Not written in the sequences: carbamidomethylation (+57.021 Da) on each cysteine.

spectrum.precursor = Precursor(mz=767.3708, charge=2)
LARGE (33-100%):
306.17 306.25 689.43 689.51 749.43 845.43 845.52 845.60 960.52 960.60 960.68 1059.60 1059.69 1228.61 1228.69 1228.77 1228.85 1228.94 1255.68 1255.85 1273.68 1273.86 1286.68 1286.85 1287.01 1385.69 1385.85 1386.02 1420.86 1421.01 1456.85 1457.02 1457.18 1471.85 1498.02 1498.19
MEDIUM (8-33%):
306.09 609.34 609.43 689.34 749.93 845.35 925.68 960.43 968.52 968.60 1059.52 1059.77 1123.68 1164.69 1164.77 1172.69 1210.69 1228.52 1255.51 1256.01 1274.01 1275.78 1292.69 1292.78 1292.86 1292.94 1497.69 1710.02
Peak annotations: y2 (306.17) | y5 (609.34) | y7 (845.43) | y8 (960.60) | y9 (1059.69) | y10 (1172.69) | y11 (1273.86) | b6 (689.43) | b8 (925.68) | b11 (1228.69) | b11-H2O (1210.69)
Rank 1: YPTLVDHVTSDMR (high)
Molecular formula: C66H104N18O22S | Calculated monoisotopic mass: 1532.7293 Da | Bond coverage: 7 of 12 | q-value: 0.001 | From protein: NADP-dependent glyceraldehyde-3-phosphate dehydrogenase (gapN, A0AAE2EJ73) | Protein positions: 357-369 | Precursor neutral mass: 1532.727 Da

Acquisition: The study covers Mycoplasmoides genitalium G37 and Mycoplasma mycoides subsp. capri str. GM12. Experimental condition: strain: JCVI-Syn3A; material: membrane-enriched cell fraction; genotype: synthetic minimal genome; medium: SP4 medium with 3 mg/mL maltose; time: stationary phase; extract: trypsin/Lys-C digest, C18 cleanup. For digestion, trypsin was used. Spectrometer: LTQ Orbitrap Velos Pro. Expect fragment mass errors of up to 0.5 m/z.